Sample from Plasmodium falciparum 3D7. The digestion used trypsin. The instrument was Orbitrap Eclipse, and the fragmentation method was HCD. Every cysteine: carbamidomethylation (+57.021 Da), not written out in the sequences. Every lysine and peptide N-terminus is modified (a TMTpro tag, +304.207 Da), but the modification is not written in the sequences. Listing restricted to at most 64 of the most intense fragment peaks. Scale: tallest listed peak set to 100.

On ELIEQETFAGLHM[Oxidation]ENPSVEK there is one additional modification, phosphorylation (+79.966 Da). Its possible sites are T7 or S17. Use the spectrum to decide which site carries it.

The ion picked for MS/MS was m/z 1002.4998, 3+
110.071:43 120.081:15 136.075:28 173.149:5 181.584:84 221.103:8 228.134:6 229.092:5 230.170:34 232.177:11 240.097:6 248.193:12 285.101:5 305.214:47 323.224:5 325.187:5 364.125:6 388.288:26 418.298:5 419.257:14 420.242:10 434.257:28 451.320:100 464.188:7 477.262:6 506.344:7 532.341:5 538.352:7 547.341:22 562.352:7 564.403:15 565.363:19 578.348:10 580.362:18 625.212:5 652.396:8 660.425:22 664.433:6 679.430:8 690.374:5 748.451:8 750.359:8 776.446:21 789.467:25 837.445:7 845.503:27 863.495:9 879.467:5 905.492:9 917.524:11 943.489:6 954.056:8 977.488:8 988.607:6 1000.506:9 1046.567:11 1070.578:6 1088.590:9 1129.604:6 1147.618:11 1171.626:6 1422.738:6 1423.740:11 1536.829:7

The ions y5 at 943.489, b7 at 1147.618 and b10 at 1422.738 fit S17 and not T7. The modified residue is S17: ELIEQETFAGLHM[Oxidation]ENPS[Phospho]VEK.

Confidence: 99%
Annotated peaks: 451.32 (y1) | 305.21 (tag ion) | 110.07 (immonium H) | 434.26 (b1) | 845.50 (y5-H3PO4) | 789.47 (b4) | 547.34 (b2) | 660.43 (b3) | 580.36 (y2) | 120.08 (immonium F) | 917.52 (b5) | 1046.57 (b6) | 1147.62 (b7) | 1088.59 (y7-H3PO4) | 748.45 (y4-H3PO4) | 679.43 (y3) | 562.35 (y2-H2O) | 1129.60 (b7-H2O) | 364.13 (internal PS[Phospho]V) | 1422.74 (b10) | 943.49 (y5) | 285.10 (internal HM[Oxidation])